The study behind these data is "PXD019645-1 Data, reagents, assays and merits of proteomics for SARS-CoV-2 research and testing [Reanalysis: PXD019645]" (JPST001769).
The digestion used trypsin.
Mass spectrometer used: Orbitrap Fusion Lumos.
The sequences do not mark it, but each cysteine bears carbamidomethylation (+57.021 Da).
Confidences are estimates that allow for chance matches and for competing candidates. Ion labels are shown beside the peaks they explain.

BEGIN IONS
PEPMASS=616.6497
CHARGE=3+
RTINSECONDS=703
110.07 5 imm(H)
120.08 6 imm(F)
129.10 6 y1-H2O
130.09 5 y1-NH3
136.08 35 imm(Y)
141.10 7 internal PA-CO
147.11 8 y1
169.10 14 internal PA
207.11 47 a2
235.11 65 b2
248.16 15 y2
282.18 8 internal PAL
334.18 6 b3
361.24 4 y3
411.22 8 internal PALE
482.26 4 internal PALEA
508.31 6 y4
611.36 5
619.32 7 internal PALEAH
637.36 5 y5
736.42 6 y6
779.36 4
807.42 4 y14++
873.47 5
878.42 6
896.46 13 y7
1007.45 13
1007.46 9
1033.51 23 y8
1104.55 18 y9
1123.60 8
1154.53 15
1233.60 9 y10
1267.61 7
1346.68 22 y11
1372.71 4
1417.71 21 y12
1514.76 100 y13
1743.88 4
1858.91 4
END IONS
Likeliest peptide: YAVPALEAHCVEFLTK, very high, 99%
Chemical formula: C85H130N20O24S; Monoisotopic mass: 1846.9288 Da; Precursor mass error: -0.8 ppm; Share of listed intensity explained: 85%; Bond coverage: 14 of 15; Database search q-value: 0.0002; Residues whose order the peaks leave open: Y1-A2
Probable second peptide in the scan: ITSTTTDGESVTFHLFDHVTVR (4+, m/z 616.56): y5 611.36, y9 1123.60, y15 1743.88, y16 1858.91